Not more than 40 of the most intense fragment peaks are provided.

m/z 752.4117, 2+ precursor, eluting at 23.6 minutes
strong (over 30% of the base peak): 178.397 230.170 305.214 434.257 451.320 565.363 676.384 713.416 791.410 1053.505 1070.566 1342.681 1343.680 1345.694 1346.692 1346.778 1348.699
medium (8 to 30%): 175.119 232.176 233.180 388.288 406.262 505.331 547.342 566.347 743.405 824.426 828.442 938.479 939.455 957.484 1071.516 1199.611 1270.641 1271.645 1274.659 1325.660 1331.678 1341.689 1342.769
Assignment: [TMTpro]-ELEDFDK[TMTpro]
Match confidence: 99%
Precursor error: -1.7 ppm; Bonds covered: 6 of 6; Species: Saccharomyces cerevisiae
Matched peaks: 305.21: intact tag, 406.26: a1, 434.26: b1, 451.32: y1, 547.34: b2, 566.35: y2, 676.38: b3, 713.42: y3, 743.41: precursor-H2O²⁺, 791.41: b4, 828.44: y4, 938.48: b5, 957.48: y5, 1053.51: b6, 1070.57: y6

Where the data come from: Sample species: Saccharomyces cerevisiae. The sample: strain: W303; material: cells; genotype: wild type; medium: YEPD (yeast extract, peptone, glucose); method: TMT isobaric labelling. Proteolysis was carried out with trypsin. Fragmentation mode: HCD.